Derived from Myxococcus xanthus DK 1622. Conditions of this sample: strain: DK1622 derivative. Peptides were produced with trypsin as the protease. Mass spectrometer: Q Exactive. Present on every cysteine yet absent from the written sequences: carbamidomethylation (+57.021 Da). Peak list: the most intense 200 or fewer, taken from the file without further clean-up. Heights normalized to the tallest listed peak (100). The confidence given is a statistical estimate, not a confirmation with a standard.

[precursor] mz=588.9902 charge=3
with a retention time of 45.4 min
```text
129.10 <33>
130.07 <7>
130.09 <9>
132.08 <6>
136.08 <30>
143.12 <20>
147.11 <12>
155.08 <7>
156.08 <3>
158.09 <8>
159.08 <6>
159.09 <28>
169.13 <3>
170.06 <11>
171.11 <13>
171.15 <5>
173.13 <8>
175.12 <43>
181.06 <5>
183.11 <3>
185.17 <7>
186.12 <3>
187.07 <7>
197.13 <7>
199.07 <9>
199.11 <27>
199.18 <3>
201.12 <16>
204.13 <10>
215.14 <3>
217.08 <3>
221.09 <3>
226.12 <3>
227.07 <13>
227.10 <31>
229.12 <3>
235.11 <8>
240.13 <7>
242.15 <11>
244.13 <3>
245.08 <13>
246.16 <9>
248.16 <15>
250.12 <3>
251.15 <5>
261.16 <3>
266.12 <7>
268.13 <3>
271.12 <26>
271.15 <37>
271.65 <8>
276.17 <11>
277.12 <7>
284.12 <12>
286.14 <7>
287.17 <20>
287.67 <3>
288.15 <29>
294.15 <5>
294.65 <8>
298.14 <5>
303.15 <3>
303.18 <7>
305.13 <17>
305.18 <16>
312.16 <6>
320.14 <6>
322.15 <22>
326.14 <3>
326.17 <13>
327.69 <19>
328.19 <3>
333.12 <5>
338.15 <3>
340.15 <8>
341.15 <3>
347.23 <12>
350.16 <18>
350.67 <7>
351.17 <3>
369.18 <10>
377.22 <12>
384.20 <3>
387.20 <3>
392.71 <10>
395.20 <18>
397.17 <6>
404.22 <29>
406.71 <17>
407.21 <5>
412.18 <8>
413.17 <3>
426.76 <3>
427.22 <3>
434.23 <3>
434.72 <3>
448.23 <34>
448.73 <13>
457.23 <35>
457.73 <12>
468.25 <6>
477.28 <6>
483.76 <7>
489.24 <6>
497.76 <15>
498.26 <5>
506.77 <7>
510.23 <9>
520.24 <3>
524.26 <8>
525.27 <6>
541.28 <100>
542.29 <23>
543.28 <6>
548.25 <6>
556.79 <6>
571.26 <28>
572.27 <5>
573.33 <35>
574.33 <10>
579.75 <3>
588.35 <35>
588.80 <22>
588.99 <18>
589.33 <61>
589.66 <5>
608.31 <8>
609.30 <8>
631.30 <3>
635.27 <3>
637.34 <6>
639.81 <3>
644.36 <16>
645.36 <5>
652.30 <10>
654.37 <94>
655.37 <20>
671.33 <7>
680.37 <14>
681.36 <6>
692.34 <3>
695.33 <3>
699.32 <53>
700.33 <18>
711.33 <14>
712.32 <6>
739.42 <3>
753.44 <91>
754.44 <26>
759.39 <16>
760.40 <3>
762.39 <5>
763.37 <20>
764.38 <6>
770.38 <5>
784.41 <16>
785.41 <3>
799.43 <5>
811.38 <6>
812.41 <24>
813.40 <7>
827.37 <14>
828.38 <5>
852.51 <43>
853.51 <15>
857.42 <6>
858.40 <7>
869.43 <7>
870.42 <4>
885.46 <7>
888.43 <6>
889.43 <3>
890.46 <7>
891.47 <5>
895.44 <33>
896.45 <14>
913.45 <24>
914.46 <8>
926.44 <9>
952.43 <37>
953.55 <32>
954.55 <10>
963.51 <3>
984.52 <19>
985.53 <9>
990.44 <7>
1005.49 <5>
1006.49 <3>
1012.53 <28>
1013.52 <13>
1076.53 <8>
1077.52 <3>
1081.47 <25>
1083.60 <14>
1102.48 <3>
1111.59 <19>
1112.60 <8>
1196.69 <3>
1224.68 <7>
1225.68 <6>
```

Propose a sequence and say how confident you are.
MRPGEQLTVVLHQTR
P(correct): 0.99

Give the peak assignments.
175.12,y1
276.17,y2
404.22,y3
541.28,y4
271.15,y4²⁺
654.37,y5
327.69,y5²⁺
753.44,y6
377.22,y6²⁺
852.51,y7
426.76,y7²⁺
953.55,y8
477.28,y8²⁺
739.42,y13²⁺
288.15,b2
571.26,b5
286.14,b5²⁺
699.32,b6
350.16,b6²⁺
812.41,b7
406.71,b7²⁺
913.45,b8
457.23,b8²⁺
1012.53,b9
506.77,b9²⁺
1111.59,b10
1224.68,b11
158.09,y1-NH3
387.20,y3-NH3
524.26,y4-NH3
637.34,y5-NH3
271.12,b2-NH3
895.44,b8-H2O
448.23,b8-H2O²⁺
497.76,b9-H2O²⁺
671.33,a6
784.41,a7
885.46,a8
984.52,a9
1083.60,a10
1196.69,a11
588.99,precursor³⁺
155.08,internal PG
159.08,internal GE-CO
173.13,internal TV-CO
183.11,internal TV-H2O
187.07,internal GE
197.13,internal LT-H2O
201.12,internal TV
215.14,internal LT
242.15,internal QL
251.15,internal LH
266.12,internal HQ
284.12,internal PGE
412.18,internal PGEQ
525.27,internal PGEQL
271.65,y4²⁺ 13C
328.19,y5²⁺ 13C
350.67,b6²⁺ 13C
351.17,b6²⁺ 13C2
407.21,b7²⁺ 13C
448.73,b8-H2O²⁺ 13C
457.73,b8²⁺ 13C
498.26,b9-H2O²⁺ 13C
542.29,y4 13C
572.27,b5 13C
655.37,y5 13C
700.33,b6 13C
754.44,y6 13C
785.41,a7 13C
813.40,b7 13C
853.51,y7 13C
896.45,b8-H2O 13C
914.46,b8 13C
954.55,y8 13C
985.53,a9 13C
1112.60,b10 13C
1225.68,b11 13C
Further peaks fit a co-eluting peptide: EDLQKDFEDAPEVTK (3+, m/z 588.62): y1 147.11, b2 245.08, y2 248.16, y3 347.23, y5 573.33, y6 644.36, y7 759.39, y8 888.43